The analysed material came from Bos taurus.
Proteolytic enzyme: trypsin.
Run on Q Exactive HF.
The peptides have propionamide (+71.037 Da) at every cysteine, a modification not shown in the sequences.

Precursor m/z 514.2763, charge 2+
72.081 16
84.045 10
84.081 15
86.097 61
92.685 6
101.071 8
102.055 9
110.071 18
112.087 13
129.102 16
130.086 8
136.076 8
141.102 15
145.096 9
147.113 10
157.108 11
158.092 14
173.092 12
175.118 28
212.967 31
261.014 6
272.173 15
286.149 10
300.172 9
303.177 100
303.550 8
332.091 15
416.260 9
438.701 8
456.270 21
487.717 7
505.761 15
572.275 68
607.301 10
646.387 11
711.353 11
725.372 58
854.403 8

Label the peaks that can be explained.
y1 175.118
y3 303.177
y6 572.275
b2 300.172
b3 456.270
b6 725.372
y1-H2O 157.108
y1-NH3 158.092
y3-NH3 286.149
y7-NH3 711.353
a2 272.173
parent-NH3^2+ 505.761
L/I immonium 86.097
R-NH3 immonium 112.087

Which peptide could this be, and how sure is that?
#1 LWRPGDAGR: high, 90%

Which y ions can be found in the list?
y1, y3 and y6.

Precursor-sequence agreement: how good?
By calculation the m/z is 514.2752, which means an error of +2.1 ppm.

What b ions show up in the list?
b2, b3 and b6.